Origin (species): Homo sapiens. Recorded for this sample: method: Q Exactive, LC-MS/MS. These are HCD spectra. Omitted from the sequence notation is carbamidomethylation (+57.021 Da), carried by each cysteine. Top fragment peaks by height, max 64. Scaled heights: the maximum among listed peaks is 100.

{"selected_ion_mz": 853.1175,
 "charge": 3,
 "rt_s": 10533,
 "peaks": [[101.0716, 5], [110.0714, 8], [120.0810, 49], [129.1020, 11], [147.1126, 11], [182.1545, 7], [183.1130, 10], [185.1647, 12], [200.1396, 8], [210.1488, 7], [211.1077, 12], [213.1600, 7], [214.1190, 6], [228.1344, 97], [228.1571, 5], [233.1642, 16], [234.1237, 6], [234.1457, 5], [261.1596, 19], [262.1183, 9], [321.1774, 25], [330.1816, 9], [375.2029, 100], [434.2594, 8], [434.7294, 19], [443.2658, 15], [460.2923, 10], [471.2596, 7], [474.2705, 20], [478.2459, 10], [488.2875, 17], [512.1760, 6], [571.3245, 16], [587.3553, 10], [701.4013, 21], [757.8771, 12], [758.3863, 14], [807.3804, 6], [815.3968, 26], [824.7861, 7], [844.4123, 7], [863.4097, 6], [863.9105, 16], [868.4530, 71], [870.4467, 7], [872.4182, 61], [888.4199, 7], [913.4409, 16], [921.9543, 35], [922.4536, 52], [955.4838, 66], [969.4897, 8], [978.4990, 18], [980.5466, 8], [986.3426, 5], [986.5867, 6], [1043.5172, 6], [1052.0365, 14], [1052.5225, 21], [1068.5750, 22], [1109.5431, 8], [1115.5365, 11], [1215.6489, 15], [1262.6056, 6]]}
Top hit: [Carbamyl]-GKINFLVNNGGGQFLSPAEHISSK
Est. probability: 90%
Modified residues: carbamylation on the N-terminus
Monoisotopic mass: 2556.3085 Da
Precursor error: +8.7 ppm
Intensity explained: 44%
Organism: Homo sapiens
Stretches of unproven order: G1-N9, G10-Q13, P17-E19
Explained peaks: {"y1": 147.1126, "y2": 234.1457, "y3": 321.1774, "y4": 434.2594, "y5": 571.3245, "y8": 868.4530, "y8 2+": 434.7294, "y9": 955.4838, "y9 2+": 478.2459, "y10": 1068.5750, "y11": 1215.6489, "y15 2+": 757.8771, "y1-H2O": 129.1020, "y17-NH3 2+": 863.4097, "y19-NH3 2+": 969.4897, "internal INF": 375.2029, "internal NFLV": 474.2705, "internal INFL": 488.2875, "Q immonium": 101.0716, "H immonium": 110.0714, "F immonium": 120.0810}